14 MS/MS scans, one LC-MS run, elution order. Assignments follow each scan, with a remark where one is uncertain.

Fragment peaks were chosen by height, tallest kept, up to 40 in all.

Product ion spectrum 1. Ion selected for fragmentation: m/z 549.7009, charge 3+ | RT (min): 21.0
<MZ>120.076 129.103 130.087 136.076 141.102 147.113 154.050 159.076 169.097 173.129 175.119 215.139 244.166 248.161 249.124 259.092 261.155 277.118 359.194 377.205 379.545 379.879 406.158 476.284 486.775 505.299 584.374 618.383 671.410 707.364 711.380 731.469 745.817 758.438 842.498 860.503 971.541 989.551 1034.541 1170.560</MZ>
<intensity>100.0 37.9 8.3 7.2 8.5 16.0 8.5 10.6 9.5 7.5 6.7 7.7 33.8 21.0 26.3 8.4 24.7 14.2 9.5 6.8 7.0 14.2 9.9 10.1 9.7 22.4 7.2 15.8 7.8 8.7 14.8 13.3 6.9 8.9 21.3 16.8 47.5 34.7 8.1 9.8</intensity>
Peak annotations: no ion series assigned
Leading candidate: unknown
Measured neutral mass: 1646.081 Da

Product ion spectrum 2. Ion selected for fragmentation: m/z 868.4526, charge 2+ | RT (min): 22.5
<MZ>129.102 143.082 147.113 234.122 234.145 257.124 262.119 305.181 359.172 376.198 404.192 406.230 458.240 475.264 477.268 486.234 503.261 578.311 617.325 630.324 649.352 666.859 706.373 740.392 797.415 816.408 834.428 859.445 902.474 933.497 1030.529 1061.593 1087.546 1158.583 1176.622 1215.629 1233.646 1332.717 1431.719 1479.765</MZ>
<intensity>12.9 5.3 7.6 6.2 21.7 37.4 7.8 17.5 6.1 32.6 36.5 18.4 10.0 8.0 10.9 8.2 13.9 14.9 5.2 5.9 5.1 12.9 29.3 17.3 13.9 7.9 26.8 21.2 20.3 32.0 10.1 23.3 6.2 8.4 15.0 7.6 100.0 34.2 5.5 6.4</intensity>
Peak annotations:
147.113 → y1 +K
234.145 → y2 +S
305.181 → y3 +A
933.497 → y9
1431.719 → b13
129.102 → y1-H2O
859.445 → parent-H2O++
Leading candidate: LREGSPYFDGPLVASK
P(correct): 0.75
Next best: other (0.25)
Measured neutral mass: 1734.891 Da

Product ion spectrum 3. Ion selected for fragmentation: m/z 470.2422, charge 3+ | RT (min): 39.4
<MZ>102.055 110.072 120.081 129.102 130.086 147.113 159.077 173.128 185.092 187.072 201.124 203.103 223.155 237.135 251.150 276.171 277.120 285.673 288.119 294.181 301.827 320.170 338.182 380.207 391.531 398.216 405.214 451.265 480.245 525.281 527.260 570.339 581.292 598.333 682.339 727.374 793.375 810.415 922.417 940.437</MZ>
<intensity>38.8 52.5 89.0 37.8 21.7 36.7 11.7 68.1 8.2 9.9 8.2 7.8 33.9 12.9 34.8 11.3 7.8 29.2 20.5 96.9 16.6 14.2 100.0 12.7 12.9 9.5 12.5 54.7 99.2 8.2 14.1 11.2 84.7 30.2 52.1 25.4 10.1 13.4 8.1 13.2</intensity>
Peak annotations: no ion series assigned
Leading candidate: no confident match
Measured neutral mass: 1407.705 Da

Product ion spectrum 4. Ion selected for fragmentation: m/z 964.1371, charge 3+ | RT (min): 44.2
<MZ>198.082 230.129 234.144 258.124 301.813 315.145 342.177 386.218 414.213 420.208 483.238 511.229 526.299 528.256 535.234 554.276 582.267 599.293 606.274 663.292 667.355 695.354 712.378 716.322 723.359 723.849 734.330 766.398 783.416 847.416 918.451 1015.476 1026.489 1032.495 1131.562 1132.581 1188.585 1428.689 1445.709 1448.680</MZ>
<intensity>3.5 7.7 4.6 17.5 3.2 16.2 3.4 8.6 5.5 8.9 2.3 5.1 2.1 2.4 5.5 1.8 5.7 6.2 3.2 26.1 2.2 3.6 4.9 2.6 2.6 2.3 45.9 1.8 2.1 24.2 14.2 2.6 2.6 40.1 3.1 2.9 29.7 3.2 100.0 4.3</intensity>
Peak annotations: no ion series assigned
Leading candidate: unknown
Measured neutral mass: 2889.389 Da

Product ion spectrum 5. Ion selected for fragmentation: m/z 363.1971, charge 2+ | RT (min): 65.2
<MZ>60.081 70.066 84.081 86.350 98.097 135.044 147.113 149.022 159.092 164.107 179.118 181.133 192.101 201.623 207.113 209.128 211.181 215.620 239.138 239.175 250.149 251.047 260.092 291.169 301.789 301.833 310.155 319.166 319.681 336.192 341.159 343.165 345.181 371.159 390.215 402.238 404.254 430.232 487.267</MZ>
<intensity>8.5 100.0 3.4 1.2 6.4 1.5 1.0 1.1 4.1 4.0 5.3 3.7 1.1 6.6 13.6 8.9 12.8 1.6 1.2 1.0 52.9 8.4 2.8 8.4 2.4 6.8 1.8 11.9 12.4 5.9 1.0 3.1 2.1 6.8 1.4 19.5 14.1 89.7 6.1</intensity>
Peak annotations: no ion series assigned
Leading candidate: unknown
Measured neutral mass: 724.380 Da

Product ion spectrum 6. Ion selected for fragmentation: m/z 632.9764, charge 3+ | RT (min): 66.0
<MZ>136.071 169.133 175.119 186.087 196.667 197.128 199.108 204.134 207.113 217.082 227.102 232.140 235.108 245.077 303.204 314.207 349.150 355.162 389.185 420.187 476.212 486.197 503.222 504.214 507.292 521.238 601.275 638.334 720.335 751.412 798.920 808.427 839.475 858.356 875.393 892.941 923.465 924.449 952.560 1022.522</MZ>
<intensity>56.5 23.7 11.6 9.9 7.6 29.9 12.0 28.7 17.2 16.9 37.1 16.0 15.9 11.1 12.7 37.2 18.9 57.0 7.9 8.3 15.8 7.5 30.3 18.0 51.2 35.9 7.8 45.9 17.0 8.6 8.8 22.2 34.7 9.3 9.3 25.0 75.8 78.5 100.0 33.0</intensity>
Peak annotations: no ion series assigned
Leading candidate: no confident match
Measured neutral mass: 1895.907 Da

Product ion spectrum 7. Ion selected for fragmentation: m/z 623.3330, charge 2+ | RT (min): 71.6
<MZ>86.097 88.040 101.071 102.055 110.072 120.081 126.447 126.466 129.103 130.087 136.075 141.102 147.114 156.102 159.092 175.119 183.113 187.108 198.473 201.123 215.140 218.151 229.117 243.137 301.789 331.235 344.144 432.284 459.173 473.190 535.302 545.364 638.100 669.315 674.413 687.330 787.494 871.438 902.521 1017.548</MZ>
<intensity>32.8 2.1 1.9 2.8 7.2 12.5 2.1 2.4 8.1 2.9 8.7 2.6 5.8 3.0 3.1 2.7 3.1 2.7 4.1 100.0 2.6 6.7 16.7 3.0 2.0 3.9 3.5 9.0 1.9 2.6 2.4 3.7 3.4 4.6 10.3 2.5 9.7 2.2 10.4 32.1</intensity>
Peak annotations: no ion series assigned
Leading candidate: no peptide assigned
Measured neutral mass: 1244.651 Da

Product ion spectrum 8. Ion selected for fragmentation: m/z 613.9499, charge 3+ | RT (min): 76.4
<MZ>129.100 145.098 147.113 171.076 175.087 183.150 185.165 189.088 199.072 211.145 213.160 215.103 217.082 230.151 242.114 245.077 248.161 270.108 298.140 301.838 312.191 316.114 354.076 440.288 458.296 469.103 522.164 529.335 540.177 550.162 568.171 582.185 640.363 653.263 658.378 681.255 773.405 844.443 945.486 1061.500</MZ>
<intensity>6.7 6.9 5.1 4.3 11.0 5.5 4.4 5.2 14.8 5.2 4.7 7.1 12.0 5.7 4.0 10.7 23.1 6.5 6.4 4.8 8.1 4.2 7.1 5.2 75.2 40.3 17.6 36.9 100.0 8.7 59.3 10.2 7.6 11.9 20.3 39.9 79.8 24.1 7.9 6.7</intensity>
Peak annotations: no ion series assigned
Leading candidate: not identified
Measured neutral mass: 1838.828 Da

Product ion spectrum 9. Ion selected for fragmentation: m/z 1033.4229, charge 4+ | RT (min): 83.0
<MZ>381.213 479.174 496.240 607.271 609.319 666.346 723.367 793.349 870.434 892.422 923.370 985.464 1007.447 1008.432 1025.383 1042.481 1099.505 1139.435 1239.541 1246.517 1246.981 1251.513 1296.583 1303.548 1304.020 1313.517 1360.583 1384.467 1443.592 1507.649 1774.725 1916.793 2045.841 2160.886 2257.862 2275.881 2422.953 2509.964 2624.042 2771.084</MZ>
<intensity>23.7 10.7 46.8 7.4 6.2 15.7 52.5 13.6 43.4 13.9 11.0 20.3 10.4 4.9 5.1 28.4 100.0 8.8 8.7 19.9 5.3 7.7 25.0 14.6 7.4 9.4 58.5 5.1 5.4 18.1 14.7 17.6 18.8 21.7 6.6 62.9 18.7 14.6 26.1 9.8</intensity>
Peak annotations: no ion series assigned
Leading candidate: unassigned
Measured neutral mass: 4129.662 Da

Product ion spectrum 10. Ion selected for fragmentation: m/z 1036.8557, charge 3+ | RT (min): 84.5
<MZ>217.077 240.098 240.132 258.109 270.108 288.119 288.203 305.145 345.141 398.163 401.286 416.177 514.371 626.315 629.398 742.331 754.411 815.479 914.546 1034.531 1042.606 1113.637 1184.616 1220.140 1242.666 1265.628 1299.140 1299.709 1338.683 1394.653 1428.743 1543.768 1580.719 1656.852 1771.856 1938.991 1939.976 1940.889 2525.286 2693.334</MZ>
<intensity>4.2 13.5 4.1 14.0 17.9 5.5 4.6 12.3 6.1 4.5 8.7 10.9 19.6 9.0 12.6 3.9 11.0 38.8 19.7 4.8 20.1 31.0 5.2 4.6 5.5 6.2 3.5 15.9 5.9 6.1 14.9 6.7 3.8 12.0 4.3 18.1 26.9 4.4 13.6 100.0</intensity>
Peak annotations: no ion series assigned
Leading candidate: not identified
Measured neutral mass: 3107.545 Da

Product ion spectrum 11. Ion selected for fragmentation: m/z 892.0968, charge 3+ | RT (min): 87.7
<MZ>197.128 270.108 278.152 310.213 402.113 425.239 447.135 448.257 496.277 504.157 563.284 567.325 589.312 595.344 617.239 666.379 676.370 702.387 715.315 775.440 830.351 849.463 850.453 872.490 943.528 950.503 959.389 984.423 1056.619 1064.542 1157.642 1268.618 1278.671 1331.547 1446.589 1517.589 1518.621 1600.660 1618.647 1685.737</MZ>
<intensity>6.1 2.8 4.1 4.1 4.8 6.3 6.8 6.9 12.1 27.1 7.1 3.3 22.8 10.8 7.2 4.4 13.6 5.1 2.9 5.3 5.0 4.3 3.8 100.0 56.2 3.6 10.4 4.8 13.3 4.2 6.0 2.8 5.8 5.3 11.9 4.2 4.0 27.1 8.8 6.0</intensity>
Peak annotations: no ion series assigned
Leading candidate: not identified
Measured neutral mass: 2673.269 Da

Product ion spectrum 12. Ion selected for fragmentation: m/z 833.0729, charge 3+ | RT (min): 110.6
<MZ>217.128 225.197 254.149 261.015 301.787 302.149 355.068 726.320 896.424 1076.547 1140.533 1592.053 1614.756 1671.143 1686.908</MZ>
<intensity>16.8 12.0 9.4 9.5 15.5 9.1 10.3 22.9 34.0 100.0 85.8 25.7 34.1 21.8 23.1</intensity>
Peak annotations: no ion series assigned
Leading candidate: none found
Measured neutral mass: 2496.197 Da

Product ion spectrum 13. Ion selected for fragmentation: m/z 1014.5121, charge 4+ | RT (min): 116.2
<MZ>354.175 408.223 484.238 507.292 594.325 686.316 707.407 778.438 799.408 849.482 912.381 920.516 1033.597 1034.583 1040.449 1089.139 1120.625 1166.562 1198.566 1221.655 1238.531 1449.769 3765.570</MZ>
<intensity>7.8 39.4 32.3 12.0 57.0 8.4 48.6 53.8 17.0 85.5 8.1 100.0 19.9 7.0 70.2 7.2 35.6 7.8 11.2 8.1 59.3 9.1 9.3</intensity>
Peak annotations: no ion series assigned
Leading candidate: no peptide assigned
Measured neutral mass: 4054.019 Da

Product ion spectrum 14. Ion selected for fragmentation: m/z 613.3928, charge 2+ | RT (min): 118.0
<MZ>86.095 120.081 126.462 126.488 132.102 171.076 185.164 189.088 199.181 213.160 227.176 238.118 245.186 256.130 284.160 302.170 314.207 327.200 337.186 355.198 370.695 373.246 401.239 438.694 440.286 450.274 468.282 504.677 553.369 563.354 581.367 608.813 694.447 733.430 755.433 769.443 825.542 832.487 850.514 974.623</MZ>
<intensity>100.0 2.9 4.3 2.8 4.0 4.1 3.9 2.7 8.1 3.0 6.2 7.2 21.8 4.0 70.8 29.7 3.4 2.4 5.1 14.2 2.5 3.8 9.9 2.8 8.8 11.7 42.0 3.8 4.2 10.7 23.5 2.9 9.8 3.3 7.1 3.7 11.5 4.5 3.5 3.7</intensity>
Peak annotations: no ion series assigned
Leading candidate: none found
Measured neutral mass: 1224.771 Da

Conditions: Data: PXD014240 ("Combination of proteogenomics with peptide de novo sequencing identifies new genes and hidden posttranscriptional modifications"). The sample derives from Sordaria macrospora. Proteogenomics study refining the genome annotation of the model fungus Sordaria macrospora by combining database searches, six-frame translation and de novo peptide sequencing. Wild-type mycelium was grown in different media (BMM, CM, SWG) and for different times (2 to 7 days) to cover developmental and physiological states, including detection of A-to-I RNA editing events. Experimental condition: strain: R19027 (wild type); genotype: wild type; genome: PRJNA391581; material: mycelium; time: 7 days; medium: BMM liquid medium; method: trypsin digestion, pH 8. The protein sample was treated with trypsin for digestion.